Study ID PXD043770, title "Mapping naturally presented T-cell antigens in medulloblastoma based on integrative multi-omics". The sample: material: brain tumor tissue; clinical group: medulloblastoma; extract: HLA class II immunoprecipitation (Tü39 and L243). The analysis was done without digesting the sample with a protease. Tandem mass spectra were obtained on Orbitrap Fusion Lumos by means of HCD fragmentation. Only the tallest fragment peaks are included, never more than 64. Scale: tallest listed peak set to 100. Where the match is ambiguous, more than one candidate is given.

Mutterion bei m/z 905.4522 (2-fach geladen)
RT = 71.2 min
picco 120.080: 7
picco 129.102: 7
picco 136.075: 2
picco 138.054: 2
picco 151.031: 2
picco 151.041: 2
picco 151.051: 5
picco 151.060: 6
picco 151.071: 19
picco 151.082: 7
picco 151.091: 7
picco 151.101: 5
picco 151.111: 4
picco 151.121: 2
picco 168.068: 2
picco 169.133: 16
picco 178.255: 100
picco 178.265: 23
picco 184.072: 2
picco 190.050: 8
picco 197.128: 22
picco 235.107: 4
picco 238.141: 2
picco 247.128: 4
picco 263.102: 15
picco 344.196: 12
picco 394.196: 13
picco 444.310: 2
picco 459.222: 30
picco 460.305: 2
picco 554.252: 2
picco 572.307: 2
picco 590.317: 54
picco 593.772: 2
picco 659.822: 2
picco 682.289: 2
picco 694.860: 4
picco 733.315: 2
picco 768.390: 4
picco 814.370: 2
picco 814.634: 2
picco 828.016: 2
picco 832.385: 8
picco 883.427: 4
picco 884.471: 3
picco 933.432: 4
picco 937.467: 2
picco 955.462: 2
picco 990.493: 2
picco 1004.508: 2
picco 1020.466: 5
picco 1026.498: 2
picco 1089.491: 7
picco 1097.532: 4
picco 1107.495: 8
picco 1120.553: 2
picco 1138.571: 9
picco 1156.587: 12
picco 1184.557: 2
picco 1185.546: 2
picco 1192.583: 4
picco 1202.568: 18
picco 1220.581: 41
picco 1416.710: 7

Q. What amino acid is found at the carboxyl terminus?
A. Leucine or isoleucine (L/I)

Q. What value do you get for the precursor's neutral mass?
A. Mass (neutral) 1808.890 Da, computed as (m/z − 1.00728) × 2.

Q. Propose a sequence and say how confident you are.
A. GPESSM(+15.99)KVTSSIPVFDL, probability 0.99

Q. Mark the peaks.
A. y2 at 247.128 | y3 at 394.196 | y5 at 590.317 | b7 at 733.315 | b8 at 832.385 | b9 at 933.432 | b10 at 1020.466 | b11 at 1107.495 | b11²⁺ at 554.252 | b12 at 1220.581 | b14 at 1416.710 | y5-H2O at 572.307 | b8-CH4SO at 768.390 | b8-H2O at 814.370 | b11-H2O at 1089.491 | b12-CH4SO at 1156.587 | b12-H2O at 1202.568 | a12 at 1192.583 | PVF internal at 344.196 | PVFD internal at 459.222 | immonium F at 120.080

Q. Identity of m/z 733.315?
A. The peak at m/z 733.315 belongs to b7, i.e. the first 7 residues (GPESSMK), charge 1+.

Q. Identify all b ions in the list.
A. b7, b8, b9, b10, b11, b12 and b14.